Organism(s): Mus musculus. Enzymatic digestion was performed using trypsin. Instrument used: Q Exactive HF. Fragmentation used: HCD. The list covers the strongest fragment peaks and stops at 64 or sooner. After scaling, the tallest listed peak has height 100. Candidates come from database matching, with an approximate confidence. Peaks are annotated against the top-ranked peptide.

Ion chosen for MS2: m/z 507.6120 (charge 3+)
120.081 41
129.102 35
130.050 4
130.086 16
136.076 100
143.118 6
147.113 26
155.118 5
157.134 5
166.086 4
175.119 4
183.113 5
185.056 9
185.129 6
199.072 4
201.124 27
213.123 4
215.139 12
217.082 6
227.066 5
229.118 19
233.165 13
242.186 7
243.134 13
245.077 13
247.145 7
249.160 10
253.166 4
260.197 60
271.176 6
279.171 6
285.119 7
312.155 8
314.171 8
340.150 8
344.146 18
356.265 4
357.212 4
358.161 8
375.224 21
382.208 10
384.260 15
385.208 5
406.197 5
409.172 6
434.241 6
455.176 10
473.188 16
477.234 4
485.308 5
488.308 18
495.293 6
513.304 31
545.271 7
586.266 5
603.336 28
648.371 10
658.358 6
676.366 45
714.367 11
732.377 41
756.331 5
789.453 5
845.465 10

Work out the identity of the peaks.
136.076 is imm Y; 260.197 is y2; 676.366 is b6; 732.377 is y6; 129.102 is y1-H2O; 513.304 is b5; 603.336 is y5; 201.124 is int. DI-CO; 147.113 is y1; 375.224 is y3; 229.118 is int. DI; 488.308 is y4; 344.146 is int. DID; 130.086 is y1-NH3; 473.188 is int. EDID; 384.260 is b4; 243.134 is int. LE; 245.077 is int. ED; 215.139 is int. LE-CO; 714.367 is y6-H2O; 845.465 is y7; 648.371 is a6; 314.171 is int. ALE; 358.161 is int. LED; 340.150 is int. LED-H2O; 242.186 is y2-H2O; 271.176 is b3; 495.293 is b5-H2O; 658.358 is b6-H2O; 217.082 is int. ED-CO; 185.129 is int. AL; 157.134 is int. AL-CO; 227.066 is int. ED-H2O; 183.113 is b2-NH3; 406.197 is int. LEY; 385.208 is int. AALE; 789.453 is b7; 485.308 is a5; 477.234 is int. ALEY; 253.166 is b3-H2O; 357.212 is y3-H2O; 356.265 is a4

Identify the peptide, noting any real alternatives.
{"KAALEYLEDIDLK": "99%"}

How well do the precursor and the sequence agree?
Error in ppm: +0.5 (calculated m/z 507.6117).

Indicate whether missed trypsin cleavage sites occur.
1 missed: after K1.

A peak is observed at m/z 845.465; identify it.
m/z 845.465 = y7; the last 7 residues (LEDIDLK), charge 1+.

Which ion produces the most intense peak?
Assignment for m/z 136.076: imm Y, i.e. the immonium ion of tyrosine.